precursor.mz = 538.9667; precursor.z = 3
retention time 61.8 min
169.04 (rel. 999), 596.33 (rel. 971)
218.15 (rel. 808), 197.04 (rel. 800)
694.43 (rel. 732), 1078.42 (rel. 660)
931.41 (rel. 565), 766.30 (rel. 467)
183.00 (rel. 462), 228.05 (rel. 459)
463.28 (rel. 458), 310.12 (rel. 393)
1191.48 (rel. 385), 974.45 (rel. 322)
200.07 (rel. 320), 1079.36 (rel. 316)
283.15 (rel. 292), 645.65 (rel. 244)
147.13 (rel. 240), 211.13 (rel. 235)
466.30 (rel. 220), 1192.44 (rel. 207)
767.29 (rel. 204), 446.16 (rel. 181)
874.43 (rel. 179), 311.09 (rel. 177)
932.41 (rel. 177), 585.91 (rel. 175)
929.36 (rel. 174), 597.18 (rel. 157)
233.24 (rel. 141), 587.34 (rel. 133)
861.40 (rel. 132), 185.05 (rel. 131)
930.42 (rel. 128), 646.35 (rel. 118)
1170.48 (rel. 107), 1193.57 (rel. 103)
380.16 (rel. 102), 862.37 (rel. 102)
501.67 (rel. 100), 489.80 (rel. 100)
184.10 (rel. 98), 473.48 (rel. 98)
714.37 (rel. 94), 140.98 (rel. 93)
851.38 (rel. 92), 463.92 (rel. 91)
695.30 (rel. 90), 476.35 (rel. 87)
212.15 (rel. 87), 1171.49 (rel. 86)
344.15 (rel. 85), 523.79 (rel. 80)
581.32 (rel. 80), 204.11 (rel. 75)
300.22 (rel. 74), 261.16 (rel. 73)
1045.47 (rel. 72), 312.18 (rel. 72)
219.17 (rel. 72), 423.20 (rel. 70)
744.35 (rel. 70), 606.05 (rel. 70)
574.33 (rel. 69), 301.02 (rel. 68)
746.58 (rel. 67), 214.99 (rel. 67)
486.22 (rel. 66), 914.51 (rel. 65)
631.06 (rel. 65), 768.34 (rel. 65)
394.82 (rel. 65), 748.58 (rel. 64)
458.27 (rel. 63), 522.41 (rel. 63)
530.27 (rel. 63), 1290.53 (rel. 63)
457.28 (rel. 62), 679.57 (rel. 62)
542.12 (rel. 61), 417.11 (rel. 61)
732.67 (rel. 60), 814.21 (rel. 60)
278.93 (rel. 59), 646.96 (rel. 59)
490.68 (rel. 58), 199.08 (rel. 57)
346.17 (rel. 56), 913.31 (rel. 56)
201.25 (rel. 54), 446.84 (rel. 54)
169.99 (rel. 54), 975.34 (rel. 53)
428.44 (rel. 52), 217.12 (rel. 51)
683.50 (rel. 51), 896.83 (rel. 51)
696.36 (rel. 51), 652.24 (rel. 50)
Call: LNPVLFGDNAKLDAK, 99%
Modified residues: none
Formula: C73H119N19O22
Calculated monoisotopic mass: 1613.8777 Da
Mass error: +0.3 ppm
Intensity explained: 44%
Bond coverage: 11 of 14
Source protein: Copper amine oxidase domain protein (HMPREF0389_01546, D6GTV7)
Protein's organism: Filifactor alocis
Observed mass: 1613.878 Da
Stretches of unproven order: L1-N2, N9-A10, L12-D13
Ion assignments:
* 147.13 = y1
* 218.15 = y2
* 446.16 = y4
* 574.33 = y5
* 380.16 = y7^2
* 874.43 = y8
* 931.41 = y9
* 466.30 = y9^2
* 1078.42 = y10
* 1191.48 = y11
* 596.33 = y11^2
* 1290.53 = y12
* 646.35 = y12^2
* 694.43 = y13^2
* 463.28 = y13^3
* 228.05 = b2
* 587.34 = y11-H2O^2
* 211.13 = b2-NH3
* 200.07 = a2 or y2-H2O
* 932.41 = y9 13C
* 1079.36 = y10 13C
* 1192.44 = y11 13C

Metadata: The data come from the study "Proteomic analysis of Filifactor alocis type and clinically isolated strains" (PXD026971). Organism: Filifactor alocis. Sample details: material: cells; medium: fastidious anaerobe agar; time: 3 days; extract: tryptic digest (PreOmics iST). The digest was prepared with trypsin. Acquired on Orbitrap Fusion with HCD. Fragments were measured at unit resolution, so match them within 0.5 m/z.